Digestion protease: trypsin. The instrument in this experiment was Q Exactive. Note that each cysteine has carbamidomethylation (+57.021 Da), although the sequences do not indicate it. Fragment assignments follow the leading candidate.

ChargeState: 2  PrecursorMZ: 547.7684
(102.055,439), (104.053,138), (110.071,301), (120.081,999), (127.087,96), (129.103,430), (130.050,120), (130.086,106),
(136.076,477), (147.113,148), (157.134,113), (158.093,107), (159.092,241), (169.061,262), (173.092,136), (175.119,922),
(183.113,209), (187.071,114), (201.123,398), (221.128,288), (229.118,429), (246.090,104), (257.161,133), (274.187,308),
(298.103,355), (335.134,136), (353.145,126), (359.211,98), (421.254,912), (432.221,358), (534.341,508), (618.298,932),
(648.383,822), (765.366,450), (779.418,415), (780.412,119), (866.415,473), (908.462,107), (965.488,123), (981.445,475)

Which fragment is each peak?
y1 +R 175.119
y2 +V 274.187
y3 +F 421.254
y4 +I 534.341
y5 +N 648.383
y6 +M 779.418
y7 +E 908.462
y8 +G 965.488
b2 +EG 187.071
y1-NH3 158.093
y2-NH3 257.161
b2-H2O 169.061
b3-H2O 298.103
a1 102.055
internal MN 246.090
immonium M 104.053
immonium F 120.081

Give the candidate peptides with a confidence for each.
EGEMNIFVR, 99%